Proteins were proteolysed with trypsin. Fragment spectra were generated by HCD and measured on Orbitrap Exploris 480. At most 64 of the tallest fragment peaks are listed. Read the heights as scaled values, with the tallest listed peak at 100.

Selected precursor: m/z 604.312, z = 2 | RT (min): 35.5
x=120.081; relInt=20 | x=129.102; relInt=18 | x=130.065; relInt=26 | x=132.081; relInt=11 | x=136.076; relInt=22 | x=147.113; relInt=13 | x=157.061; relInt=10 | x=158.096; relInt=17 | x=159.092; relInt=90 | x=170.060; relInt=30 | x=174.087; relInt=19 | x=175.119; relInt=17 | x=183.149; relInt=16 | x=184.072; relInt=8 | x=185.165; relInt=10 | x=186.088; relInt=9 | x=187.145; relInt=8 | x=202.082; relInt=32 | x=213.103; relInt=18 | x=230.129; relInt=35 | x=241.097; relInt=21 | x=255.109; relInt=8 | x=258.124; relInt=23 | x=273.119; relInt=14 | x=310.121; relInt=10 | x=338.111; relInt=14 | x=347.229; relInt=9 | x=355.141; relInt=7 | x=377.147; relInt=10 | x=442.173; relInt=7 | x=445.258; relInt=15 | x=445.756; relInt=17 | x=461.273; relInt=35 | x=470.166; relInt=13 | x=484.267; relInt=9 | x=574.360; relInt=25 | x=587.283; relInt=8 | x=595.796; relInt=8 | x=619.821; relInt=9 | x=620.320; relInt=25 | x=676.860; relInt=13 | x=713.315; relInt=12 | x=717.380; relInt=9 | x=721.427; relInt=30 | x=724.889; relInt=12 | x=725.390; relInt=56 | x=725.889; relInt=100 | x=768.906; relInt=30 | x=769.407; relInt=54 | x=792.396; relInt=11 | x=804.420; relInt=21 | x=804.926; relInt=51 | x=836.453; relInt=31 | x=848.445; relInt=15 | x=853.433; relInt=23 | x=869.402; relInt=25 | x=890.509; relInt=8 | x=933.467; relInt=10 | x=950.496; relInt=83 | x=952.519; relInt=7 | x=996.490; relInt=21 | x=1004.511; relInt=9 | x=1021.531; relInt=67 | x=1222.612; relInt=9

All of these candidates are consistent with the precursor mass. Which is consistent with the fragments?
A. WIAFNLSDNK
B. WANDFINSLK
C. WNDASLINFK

WANDFINSLK, choice B. Per candidate, the matched b and y ions number 2 for A, 9 for B and 3 for C.

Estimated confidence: 99%
Fragment matches:
  120.08 imm F
  129.10 y1-H2O
  147.11 y1
  159.09 imm W
  230.13 a2
  258.12 b2
  347.23 y3
  355.14 b3-NH3
  377.15 internal-NDF
  461.27 y4
  470.17 b4-NH3
  574.36 y5
  595.80 parent-NH3^2
  721.43 y6
  836.45 y7
  933.47 y8-NH3
  950.50 y8
  1004.51 y9-NH3
  1021.53 y9